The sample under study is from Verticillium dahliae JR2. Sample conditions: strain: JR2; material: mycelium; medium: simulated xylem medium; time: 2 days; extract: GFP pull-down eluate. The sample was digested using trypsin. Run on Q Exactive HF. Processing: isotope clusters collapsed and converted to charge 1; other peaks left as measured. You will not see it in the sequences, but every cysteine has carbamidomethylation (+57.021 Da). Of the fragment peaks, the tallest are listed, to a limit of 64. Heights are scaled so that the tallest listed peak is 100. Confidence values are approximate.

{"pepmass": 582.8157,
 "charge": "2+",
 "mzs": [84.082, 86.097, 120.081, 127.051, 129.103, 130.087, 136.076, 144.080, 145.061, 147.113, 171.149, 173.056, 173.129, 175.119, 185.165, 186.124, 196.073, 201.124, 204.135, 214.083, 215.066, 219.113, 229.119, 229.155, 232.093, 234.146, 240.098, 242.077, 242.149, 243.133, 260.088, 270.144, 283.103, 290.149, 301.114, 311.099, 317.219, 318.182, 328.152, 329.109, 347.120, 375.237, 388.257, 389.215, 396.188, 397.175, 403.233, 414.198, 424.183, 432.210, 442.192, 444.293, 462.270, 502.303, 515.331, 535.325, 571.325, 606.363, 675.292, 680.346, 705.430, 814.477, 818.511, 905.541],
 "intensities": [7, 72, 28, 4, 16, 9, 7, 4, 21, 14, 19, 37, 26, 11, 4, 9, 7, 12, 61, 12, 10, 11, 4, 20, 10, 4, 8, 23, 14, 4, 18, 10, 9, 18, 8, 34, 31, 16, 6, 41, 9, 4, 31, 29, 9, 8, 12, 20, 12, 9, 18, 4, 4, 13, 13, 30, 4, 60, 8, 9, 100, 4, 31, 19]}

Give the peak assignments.
y(1) (147.113), y(2) (204.135), y(3) (317.219), y(4) (388.257), y(5) (535.325), y(6) (606.363), y(7) (705.430), y(8) (818.511), y(9) (905.541), b(2) (173.056), b(3) (260.088), b(4) (347.120), y(1)-H2O (129.103), y(1)-NH3 (130.087), y(2)-H2O (186.124), b(3)-H2O (242.077), b(4)-H2O (329.109), b(5)-H2O (442.192), a(2) (145.061), a(3) (232.093), internal-SI-CO (173.129), internal-SI (201.124), internal-AF (219.113), internal-AIG (242.149), internal-AFA (290.149), internal-VAF (318.182), internal-AFAI (403.233), Imm-K-NH3 (84.082), Imm-L/I (86.097), Imm-F (120.081)

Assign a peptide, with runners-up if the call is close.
{"N[Deamidated]GSSIVAFAIGK": "99%"}

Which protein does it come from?
aspartyl aminopeptidase (BJF96_g8900, A0AA44WB38), residues 60 to 71 (other genes whose proteins hold it: 1).

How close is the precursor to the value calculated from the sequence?
The calculated m/z equals 582.8166; accordingly, the error equals -1.5 ppm.

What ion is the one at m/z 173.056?
The ion observed at m/z 173.056 is b(2). It represents the first 2 residues (NG), charge 1+.

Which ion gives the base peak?
You are looking at y(7) at m/z 705.430, which corresponds to the last 7 residues (VAFAIGK), charge 1+.